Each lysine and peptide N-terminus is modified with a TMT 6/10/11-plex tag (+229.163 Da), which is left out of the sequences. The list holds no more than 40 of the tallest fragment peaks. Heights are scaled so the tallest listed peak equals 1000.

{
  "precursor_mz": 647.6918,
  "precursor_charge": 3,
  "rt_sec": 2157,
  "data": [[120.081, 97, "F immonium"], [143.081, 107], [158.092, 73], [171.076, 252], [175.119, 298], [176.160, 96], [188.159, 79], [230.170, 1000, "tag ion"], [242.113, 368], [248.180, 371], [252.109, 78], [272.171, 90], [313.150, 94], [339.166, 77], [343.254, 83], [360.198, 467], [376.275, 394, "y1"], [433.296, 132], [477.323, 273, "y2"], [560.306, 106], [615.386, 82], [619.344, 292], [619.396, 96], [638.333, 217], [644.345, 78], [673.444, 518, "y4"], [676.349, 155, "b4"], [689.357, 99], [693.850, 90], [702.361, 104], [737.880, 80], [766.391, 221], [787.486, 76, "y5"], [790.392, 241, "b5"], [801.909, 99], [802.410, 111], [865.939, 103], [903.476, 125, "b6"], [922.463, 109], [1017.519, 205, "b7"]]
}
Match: PFSDNINHNPVTK - 0.99
Mods: only the fixed ones
Elemental formula: C81[13C]8H139N21[15N]2O25
Share of listed intensity explained: 40%
Protein: Hemocyanin type 1 (A0A7R6RYX0)
Residues the ladder does not order: P1-D4, P10-V11

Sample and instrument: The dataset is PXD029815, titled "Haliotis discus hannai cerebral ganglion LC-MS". Organism: Haliotis discus hannai. Experimental condition: run type: fraction series; material: cerebral ganglion; time of day: 00:00 (group D) and 12:00 (group L) mixed in TMT set. The proteins were cleaved with trypsin. Instrument: LTQ FT (fragmentation by HCD).